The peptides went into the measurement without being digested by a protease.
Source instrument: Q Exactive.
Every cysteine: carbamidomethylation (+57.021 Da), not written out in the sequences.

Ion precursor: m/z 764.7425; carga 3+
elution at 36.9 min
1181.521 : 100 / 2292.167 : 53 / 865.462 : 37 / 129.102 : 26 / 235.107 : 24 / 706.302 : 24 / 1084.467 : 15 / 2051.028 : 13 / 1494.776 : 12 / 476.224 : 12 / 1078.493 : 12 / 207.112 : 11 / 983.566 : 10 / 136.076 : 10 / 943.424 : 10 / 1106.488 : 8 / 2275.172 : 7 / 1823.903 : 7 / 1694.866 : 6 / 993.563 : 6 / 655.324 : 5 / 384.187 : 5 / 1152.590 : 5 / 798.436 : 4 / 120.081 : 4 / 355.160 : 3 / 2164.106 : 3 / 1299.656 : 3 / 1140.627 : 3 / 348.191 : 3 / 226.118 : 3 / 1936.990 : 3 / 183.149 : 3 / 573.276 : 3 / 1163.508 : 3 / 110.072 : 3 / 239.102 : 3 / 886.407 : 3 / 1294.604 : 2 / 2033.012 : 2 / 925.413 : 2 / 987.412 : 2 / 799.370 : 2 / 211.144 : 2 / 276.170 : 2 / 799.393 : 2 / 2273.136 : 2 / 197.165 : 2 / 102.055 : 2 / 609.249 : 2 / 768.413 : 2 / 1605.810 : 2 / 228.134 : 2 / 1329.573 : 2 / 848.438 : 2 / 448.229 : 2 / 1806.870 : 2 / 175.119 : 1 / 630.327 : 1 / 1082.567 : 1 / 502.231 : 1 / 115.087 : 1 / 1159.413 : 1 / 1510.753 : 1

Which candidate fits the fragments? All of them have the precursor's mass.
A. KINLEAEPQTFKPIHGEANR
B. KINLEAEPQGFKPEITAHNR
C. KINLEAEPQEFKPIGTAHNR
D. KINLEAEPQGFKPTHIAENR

The answer is C.

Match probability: 0.99
Assigned peaks: 175.119 y1 +R | 655.324 y6 | 768.413 y7 +I | 865.462 y8 +P | 993.563 y9 +K | 1140.627 y10 +F | 1494.776 y13 +PQE | 1694.866 y15 +AE | 1823.903 y16 +E | 1936.990 y17 +L | 2051.028 y18 +N | 2164.106 y19 +I | 1082.567 y19^2 | 798.436 b7 | 1152.590 b10 +PQE | 1299.656 b11 +F | 848.438 y8-NH3 | 1605.810 y14-H2O | 1806.870 y16-NH3 | 2033.012 y18-H2O | 355.160 int EPQ | 502.231 int PQEF | 630.327 int PQEFK | 102.055 imm E | 110.072 imm H | 120.081 imm F